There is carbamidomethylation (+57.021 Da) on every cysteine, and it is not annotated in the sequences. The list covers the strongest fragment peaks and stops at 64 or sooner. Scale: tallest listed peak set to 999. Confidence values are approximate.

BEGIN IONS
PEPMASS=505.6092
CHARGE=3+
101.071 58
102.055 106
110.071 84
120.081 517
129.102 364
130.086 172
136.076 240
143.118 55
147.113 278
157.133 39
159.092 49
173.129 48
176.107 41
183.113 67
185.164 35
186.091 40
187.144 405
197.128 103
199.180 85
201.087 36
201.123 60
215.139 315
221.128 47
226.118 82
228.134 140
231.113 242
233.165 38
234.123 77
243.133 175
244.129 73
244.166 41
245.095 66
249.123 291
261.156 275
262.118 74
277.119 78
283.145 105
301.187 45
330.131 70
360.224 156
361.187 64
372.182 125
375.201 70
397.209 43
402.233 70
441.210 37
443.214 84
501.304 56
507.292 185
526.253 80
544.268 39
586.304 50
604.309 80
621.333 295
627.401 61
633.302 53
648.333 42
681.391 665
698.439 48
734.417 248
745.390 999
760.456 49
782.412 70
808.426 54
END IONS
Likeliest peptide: TIIEEAIPM(+15.99)VTGPK
Estimated confidence: 0.95
Molecular formula: C67H115N15O22S; Calculated mass: 1513.8062 Da; Precursor mass error: -0.3 ppm; Share of listed intensity explained: 44%
Fragment ions:
147.113	y1
244.166	y2
301.187	y3
402.233	y4
501.304	y5
648.333	y6
745.390	y7
215.139	b2
586.304	b5
129.102	y1-18
130.086	y1-17
681.391	y7-64
197.128	b2-18
187.144	a2
330.131	internal EEA
443.214	internal IEEA
102.055	E immonium

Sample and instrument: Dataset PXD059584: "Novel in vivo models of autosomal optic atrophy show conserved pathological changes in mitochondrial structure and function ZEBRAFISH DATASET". In terms of species, the sample is from Danio rerio. 25 larval heads lysed in LYSE buffer with beads and sonication; iST kit (PreOmics) digestion; C18 nano-LC (Ultimate 3000 RSLCnano) on Q Exactive, HCD; MaxQuant label-free quantification. Experimental condition: material: larval heads. The proteins were cleaved with trypsin. MS used: Q Exactive. Fragment peaks have been charge-reduced to 1+ wherever their charge could be determined.